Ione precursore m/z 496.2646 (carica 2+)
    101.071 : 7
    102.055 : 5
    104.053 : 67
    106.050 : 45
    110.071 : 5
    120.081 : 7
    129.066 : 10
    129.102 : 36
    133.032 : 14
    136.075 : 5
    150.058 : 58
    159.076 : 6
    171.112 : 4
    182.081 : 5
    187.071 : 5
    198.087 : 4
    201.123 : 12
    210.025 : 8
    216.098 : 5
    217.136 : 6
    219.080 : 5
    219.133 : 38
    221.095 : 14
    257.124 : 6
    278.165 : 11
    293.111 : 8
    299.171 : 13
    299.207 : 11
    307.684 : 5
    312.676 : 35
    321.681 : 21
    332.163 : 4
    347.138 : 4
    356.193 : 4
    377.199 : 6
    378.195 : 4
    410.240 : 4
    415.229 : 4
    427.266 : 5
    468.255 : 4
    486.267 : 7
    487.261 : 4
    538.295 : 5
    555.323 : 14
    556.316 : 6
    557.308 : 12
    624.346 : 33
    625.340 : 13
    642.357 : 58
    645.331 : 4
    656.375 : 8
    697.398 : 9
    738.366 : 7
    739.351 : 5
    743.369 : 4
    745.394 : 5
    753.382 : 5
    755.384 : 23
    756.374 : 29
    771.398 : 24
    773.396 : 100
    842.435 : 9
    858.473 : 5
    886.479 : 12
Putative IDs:
* KAVQQSMLS [near certain, 99%]
Modifications: none; Chemical formula: C41H74N12O14S; Calculated mass: 990.5168 Da; Explained intensity: 64%; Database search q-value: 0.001; Precursor neutral mass: 990.515 Da; Peptide ends: one end was not made by the enzyme; Residues the ladder does not order: K1-V3
Fragment annotation: 101.071 [immonium Q] | 104.053 [immonium M] | 106.050 [y1] | 171.112 [internal AV] | 198.087 [internal QS-H2O] | 201.123 [y2-H2O] | 216.098 [internal QS] | 219.080 [internal SM] | 219.133 [y2] | 257.124 [internal QQ] | 278.165 [b5^2] | 299.171 [internal AVQ] | 299.207 [b3] | 312.676 [b6-H2O^2] | 321.681 [b6^2] | 332.163 [y3-H2O] | 347.138 [internal QSM] | 356.193 [internal VQQ] | 378.195 [b7-H2O^2] | 410.240 [b4-NH3] | 427.266 [b4] | 487.261 [prec-H2O^2] | 538.295 [b5-NH3] | 555.323 [b5] | 624.346 [b6-H2O] | 642.357 [b6] | 755.384 [b7-H2O] | 756.374 [b7-NH3] | 773.396 [b7] | 886.479 [b8]

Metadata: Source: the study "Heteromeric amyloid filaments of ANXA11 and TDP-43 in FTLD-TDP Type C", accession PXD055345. The sample was obtained from Homo sapiens. Sample details: material: prefrontal cortex, sarkosyl-insoluble filament extract; clinical group: FTLD-TDP type C; extract: sarkosyl-insoluble, chymotrypsin digest; fraction: 1. The digesting enzyme was chymotrypsin. Run on Q Exactive Plus, fragmented with HCD.